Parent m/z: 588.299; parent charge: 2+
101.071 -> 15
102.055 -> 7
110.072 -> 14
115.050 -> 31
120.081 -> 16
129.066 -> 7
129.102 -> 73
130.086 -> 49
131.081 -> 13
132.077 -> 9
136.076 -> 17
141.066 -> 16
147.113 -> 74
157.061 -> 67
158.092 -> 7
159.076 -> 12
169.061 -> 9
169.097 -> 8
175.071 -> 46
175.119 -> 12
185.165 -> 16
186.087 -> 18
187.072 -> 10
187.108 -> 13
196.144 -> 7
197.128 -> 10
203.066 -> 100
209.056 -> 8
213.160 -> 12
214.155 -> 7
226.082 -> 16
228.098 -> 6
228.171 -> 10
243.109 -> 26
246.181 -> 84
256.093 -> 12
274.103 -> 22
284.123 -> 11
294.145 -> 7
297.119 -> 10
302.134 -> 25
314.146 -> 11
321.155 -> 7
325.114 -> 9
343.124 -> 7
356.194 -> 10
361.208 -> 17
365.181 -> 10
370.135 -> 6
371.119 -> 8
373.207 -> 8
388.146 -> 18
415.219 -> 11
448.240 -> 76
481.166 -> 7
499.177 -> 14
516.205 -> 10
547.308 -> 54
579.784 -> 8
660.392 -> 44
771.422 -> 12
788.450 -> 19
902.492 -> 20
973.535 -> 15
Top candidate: SDANQLVSDVK
Estimated probability: 99%
Formula: C48H82N14O20
Backbone bonds with an ion: 9 of 10
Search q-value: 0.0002
Protein: BMA-LAM-2, isoform d (bma-lam-2, A0A0J9XNX7)
Residues: 1491-1501
Species: Brugia malayi
Precursor neutral mass: 1174.583 Da
Residues whose order the peaks leave open: S1-D2
Ion assignments:
  101.071 Q immonium
  129.102 y1-H2O
  130.086 y1-NH3
  147.113 y1
  158.092 AN-CO internal
  159.076 DA-CO internal
  169.097 VS-H2O internal
  175.071 a2
  185.165 LV-CO internal
  186.087 AN internal
  187.072 DA internal
  187.108 VS internal
  203.066 b2
  213.160 LV internal
  228.171 y2-H2O
  243.109 NQ internal
  246.181 y2
  256.093 b3-H2O
  274.103 b3
  284.123 VSD-H2O internal
  302.134 VSD internal
  314.146 ANQ internal
  356.194 NQL internal
  361.208 y3
  370.135 b4-H2O
  371.119 b4-NH3
  388.146 b4
  415.219 LVSD internal
  448.240 y4
  499.177 b5-NH3
  516.205 b5
  547.308 y5
  579.784 p-NH3^2
  660.392 y6
  771.422 y7-NH3
  788.450 y7
  902.492 y8
  973.535 y9

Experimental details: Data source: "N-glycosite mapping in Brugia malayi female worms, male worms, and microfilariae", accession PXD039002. The sample material stems from Brugia malayi. Digestion enzyme: trypsin. The mass spectrometer used was Q Exactive, with HCD as the fragmentation method.